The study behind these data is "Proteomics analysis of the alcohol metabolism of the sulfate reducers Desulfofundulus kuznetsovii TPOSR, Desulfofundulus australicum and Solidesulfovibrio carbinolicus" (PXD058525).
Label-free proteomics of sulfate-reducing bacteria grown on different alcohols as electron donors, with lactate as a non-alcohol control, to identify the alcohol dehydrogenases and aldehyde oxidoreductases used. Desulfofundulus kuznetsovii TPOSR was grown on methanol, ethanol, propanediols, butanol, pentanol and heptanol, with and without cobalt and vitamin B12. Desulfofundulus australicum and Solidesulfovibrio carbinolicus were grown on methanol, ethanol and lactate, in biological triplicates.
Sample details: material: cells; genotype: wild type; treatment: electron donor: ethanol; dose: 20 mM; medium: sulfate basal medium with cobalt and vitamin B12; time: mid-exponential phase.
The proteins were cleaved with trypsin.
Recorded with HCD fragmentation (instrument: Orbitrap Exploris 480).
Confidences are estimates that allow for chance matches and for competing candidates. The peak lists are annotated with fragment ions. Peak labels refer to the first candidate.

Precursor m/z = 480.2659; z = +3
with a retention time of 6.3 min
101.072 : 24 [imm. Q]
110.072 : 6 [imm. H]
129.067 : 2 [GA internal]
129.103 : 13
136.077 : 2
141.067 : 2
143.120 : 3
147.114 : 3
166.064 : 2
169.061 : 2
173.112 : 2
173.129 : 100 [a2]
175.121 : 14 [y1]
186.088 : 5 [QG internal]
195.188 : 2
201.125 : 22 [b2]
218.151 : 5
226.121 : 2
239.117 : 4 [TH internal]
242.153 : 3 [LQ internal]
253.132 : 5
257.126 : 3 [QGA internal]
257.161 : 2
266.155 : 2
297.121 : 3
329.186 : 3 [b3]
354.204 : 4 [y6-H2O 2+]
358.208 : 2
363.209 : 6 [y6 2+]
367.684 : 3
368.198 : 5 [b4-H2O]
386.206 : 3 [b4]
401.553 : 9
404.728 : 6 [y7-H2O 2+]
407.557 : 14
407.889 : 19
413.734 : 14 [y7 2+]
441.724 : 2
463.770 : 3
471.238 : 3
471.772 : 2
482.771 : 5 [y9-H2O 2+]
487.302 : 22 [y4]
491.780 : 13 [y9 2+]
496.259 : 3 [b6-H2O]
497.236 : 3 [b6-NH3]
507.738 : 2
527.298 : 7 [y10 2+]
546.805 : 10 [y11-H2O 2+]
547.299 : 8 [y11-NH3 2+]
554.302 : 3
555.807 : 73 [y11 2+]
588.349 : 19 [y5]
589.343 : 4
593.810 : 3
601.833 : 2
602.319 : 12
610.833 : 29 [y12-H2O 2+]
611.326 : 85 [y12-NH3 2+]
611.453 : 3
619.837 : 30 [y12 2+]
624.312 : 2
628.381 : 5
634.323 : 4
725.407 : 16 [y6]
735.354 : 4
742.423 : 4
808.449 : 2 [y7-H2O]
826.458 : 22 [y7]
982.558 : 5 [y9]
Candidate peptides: {"SLQGAGVTHTPSKR": "99%"}
Monoisotopic mass: 1437.7688 Da
Precursor mass error: +4.9 ppm
Explained intensity: 79%
Backbone bonds with an ion: 9 of 13
Order not shown by the fragments: S1-L2, G6-V7, P11-K13